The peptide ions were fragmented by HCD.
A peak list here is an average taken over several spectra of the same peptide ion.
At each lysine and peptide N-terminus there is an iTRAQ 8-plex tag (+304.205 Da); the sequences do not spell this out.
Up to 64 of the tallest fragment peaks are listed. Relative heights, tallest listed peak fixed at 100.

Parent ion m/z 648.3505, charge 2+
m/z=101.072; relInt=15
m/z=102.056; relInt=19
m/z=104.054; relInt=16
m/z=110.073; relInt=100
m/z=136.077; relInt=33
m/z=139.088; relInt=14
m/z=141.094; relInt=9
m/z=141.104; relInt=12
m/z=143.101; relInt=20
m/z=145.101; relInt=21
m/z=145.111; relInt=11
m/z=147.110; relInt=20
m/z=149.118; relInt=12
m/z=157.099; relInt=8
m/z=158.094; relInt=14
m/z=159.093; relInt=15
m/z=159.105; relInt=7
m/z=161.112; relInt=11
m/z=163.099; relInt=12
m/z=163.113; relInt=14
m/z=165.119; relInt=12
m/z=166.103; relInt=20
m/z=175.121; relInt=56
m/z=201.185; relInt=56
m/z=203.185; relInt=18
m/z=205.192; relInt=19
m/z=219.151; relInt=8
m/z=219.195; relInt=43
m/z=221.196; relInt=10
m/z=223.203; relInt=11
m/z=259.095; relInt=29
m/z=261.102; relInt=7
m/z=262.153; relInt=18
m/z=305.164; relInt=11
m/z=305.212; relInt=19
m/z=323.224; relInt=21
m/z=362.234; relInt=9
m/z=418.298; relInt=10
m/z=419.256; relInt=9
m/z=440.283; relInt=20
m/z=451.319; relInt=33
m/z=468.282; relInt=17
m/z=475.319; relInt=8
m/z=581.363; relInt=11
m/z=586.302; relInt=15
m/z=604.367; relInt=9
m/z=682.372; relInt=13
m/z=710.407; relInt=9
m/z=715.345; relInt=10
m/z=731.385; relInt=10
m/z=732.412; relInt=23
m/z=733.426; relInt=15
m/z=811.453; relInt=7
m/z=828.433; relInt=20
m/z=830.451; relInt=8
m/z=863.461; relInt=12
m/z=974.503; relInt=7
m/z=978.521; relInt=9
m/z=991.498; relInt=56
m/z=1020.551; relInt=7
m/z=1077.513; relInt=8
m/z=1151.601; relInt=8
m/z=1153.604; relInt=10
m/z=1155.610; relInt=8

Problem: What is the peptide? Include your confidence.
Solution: YLETYFR (99%)

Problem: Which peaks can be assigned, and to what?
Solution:
m/z 102.056: imm E
m/z 136.077: imm Y
m/z 158.094: y1-NH3
m/z 175.121: y1
m/z 305.164: y2-NH3
m/z 305.212: tag ion
m/z 440.283: a1
m/z 468.282: b1
m/z 581.363: b2
m/z 586.302: y4
m/z 710.407: b3
m/z 715.345: y5
m/z 811.453: b4
m/z 828.433: y6
m/z 974.503: b5

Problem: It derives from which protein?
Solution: Endoribonuclease YicC (yicC, P23839), residues 31 to 37.